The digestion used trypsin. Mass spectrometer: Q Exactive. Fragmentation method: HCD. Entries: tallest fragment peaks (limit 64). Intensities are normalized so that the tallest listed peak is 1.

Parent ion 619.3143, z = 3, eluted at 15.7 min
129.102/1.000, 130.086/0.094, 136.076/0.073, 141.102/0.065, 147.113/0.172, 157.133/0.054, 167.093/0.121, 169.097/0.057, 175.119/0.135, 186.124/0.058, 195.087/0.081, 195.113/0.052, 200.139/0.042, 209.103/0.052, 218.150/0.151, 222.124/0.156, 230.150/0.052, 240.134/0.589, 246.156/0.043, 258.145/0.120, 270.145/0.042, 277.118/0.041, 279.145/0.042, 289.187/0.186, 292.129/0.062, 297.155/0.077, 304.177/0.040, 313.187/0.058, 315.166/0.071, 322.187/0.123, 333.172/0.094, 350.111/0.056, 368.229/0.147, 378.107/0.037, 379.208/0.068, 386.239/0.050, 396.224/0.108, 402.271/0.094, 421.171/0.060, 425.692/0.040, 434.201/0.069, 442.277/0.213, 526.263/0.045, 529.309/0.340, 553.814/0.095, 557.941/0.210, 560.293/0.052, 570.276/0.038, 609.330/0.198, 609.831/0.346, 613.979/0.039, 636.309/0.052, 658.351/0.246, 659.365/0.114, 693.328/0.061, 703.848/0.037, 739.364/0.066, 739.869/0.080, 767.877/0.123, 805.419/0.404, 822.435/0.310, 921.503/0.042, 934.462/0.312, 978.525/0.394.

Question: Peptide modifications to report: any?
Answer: Yes, as follows: carbamidomethylation on K9.

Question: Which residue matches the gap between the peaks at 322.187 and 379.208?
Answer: The two peaks differ by 57.021; this matches glycine (G), residue mass 57.021.

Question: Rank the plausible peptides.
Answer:
#1 LAHGAGETK[Carbamidomethyl]EFESPVAR (confidence 0.90)

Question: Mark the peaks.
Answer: {"a2": 157.133, "y1": 175.119, "y2": 246.156, "b3-H2O": 304.177, "b3": 322.187, "b4": 379.208, "y4": 442.277, "b10²⁺": 526.263, "y5": 529.309, "y15³⁺": 557.941, "y9²⁺": 560.293, "b7": 636.309, "y6": 658.351, "y12²⁺": 703.848, "y13²⁺": 739.364, "y13²⁺ iso1": 739.869, "y14²⁺": 767.877, "y7": 805.419, "y8": 934.462}